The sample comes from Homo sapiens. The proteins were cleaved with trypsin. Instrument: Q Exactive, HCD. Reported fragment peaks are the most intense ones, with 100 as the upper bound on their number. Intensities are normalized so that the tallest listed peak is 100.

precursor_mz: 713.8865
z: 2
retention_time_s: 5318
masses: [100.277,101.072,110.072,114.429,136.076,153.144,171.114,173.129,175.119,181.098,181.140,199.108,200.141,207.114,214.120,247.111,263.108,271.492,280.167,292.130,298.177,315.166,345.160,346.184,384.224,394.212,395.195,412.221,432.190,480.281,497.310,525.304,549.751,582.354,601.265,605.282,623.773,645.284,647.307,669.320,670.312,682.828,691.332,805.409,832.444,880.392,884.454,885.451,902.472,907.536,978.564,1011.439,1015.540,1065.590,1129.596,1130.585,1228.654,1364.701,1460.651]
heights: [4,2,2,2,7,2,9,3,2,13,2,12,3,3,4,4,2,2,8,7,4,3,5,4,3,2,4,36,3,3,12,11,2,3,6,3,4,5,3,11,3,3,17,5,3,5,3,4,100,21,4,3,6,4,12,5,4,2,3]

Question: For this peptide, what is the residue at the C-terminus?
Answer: Arginine, written R.

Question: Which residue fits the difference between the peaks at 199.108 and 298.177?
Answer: That is a gap of 99.069, so it matches valine (V) (residue mass 99.068).

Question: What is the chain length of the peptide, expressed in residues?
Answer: 14 residues long.

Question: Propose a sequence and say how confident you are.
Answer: PTVNIPSSATIGNR (99%)

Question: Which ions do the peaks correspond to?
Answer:
m/z 171.114: a2
m/z 175.119: y1
m/z 181.098: b2-H2O
m/z 199.108: b2
m/z 214.120: int(VN)
m/z 280.167: b3-H2O
m/z 298.177: b3
m/z 315.166: int(TVN)
m/z 346.184: y3
m/z 384.224: a4
m/z 394.212: b4-H2O
m/z 395.195: b4-NH3
m/z 412.221: b4
m/z 497.310: a5
m/z 525.304: b5
m/z 805.409: y8
m/z 884.454: y9-H2O
m/z 885.451: y9-NH3
m/z 902.472: y9
m/z 1129.596: y11
m/z 1228.654: y12

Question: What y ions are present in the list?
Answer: y1, y3, y8, y9, y11 and y12.

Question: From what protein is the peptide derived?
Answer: Junctional adhesion molecule A (F11R, Q9Y624), residues 135 to 148.

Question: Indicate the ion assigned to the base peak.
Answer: The peak at m/z 902.472 belongs to y9, i.e. the last 9 residues (PSSATIGNR), charge 1+.